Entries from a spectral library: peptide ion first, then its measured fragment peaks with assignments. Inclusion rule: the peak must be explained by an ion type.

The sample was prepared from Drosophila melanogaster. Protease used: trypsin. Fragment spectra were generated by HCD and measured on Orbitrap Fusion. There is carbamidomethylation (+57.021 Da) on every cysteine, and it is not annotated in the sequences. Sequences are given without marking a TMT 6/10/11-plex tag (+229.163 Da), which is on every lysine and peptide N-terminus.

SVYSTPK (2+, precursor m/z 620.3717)
136.075 (9) (imm. Y); 230.170 (100) (whole tag); 289.207 (10) (a(1)); 317.202 (29) (b(1)); 376.275 (32) (y(1)); 388.275 (10) (a(2));
416.272 (21) (b(2)); 473.328 (69) (y(2)); 574.376 (8) (y(3)); 579.333 (20) (b(3)); 611.367 (6) (p-H2O++); 638.370 (5) (a(4));
648.351 (4) (b(4)-H2O); 661.409 (13) (y(4)); 666.368 (23) (b(4)); 739.417 (8) (a(5)); 749.406 (11) (b(5)-H2O); 767.412 (21) (b(5));
824.473 (14) (y(5)); 923.543 (8) (y(6))
Certainty: 99%

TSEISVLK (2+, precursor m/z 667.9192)
230.170 (100) (whole tag); 303.222 (19) (a(1)); 331.217 (27) (b(1)); 376.275 (55) (y(1)); 390.254 (6) (a(2)); 418.249 (15) (b(2));
489.359 (47) (y(2)); 519.297 (23) (a(3)); 529.281 (5) (b(3)-H2O); 547.292 (76) (b(3)); 588.427 (20) (y(3)); 632.380 (13) (a(4));
658.912 (16) (p-H2O++); 660.376 (40) (b(4)); 675.459 (51) (y(4)); 719.413 (6) (a(5)); 729.396 (15) (b(5)-H2O); 747.407 (66) (b(5));
788.543 (23) (y(5)); 818.481 (14) (a(6)); 828.465 (23) (b(6)-H2O); 846.476 (42) (b(6)); 917.586 (10) (y(6)); 959.559 (27) (b(7));
1004.617 (25) (y(7))
Certainty: 99%

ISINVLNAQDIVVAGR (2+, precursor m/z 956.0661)
158.092 (9) (y(1)-NH3); 175.119 (24) (y(1)); 230.170 (100) (whole tag); 232.140 (7) (y(2)); 286.151 (7) (y(3)-NH3); 303.177 (13) (y(3));
315.259 (42) (a(1)); 343.254 (42) (b(1)); 402.246 (12) (y(4)); 429.172 (9) (NAQD internal); 430.286 (56) (b(2)); 501.314 (9) (y(5));
515.375 (14) (a(3)); 543.370 (19) (b(3)); 614.398 (64) (y(6)); 629.418 (8) (a(4)); 657.413 (54) (b(4)); 728.486 (13) (a(5));
729.425 (8) (y(7)); 756.481 (49) (b(5)); 857.483 (8) (y(8)); 869.564 (29) (b(6)); 928.520 (15) (y(9)); 947.550 (13) (p-NH3++);
983.608 (17) (b(7)); 1042.562 (20) (y(10)); 1054.644 (12) (b(8)); 1155.647 (33) (y(11)); 1254.717 (14) (y(12)); 1297.729 (28) (b(10));
1351.733 (7) (y(13)-NH3); 1368.757 (35) (y(13)); 1481.843 (16) (y(14)); 1568.874 (60) (y(15))
Certainty: 99%

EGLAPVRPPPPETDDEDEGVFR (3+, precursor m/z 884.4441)
112.087 (23) (imm. R-NH3); 120.081 (14) (imm. F); 158.092 (14) (y(1)-NH3); 175.119 (46) (y(1)); 230.169 (51) (whole tag); 305.161 (17) (y(2)-NH3);
359.213 (15) (b(1)); 416.234 (16) (b(2)); 476.793 (43) (b(7)++); 478.277 (32) (y(4)); 501.323 (14) (a(3)); 529.318 (36) (b(3));
600.355 (100) (b(4)); 607.319 (71) (y(5)); 704.792 (13) (y(12)++); 722.347 (18) (y(6)); 735.419 (18) (b(12)++); 753.323 (27) (y(13)++);
801.849 (20) (y(14)++); 843.457 (23) (b(14)++); 850.372 (16) (y(15)++); 851.390 (29) (y(7)); 900.968 (33) (b(15)++); 935.553 (21) (b(7)-NH3);
966.413 (36) (y(8)); 1023.004 (36) (b(17)++); 1026.489 (16) (y(18)++); 1116.035 (16) (b(19)++); 1408.583 (27) (y(12)); 1505.628 (20) (y(13));
1602.689 (21) (y(14)); 1699.741 (47) (y(15))
Certainty: 99%